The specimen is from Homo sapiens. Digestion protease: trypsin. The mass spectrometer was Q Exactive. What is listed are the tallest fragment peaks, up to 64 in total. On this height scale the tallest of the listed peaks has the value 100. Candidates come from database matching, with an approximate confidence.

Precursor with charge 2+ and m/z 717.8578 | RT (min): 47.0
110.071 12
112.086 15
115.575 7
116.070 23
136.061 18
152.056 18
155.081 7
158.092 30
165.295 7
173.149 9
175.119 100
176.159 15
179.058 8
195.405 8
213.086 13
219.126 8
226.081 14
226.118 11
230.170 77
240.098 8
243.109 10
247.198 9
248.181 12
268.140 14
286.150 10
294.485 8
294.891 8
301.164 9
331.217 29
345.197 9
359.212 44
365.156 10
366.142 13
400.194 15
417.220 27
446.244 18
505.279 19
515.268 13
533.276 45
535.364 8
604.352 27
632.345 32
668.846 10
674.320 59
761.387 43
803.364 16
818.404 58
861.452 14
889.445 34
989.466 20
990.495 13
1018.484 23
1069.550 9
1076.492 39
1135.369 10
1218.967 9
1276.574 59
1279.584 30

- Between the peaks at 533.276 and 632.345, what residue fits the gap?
  The distance between the peaks is 99.069, which fits the residue mass of valine (V), 99.068.

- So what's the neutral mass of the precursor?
  A neutral mass of 1433.701 Da follows from (m/z − 1.00728) × 2.

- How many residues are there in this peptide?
  11 residues in total.

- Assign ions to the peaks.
  * 175.119 = y1
* 230.170 = cleaved tag
* 674.320 = y6
* 818.404 = b6
* 533.276 = b3
* 359.212 = b1
* 761.387 = b5
* 1076.492 = y10
* 889.445 = b7
* 632.345 = b4
* 158.092 = y1-17
* 331.217 = a1
* 604.352 = a4
* 417.220 = y3
* 1018.484 = b8
* 989.466 = y9
* 505.279 = a3
* 446.244 = b2
* 803.364 = y7
* 400.194 = y3-17
* 112.086 = imm. R-17
* 861.452 = a7
* 515.268 = b3-18
* 990.495 = a8
* 243.109 = int(NQ)
* 286.150 = y2-17

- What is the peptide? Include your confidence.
  (tmt)-ESSVEGAENQR, probability 0.99

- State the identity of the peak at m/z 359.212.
  You are looking at b1 at m/z 359.212, which corresponds to the first residue (E), charge 1+.

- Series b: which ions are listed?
  b1, b2, b3, b4, b5, b6, b7 and b8.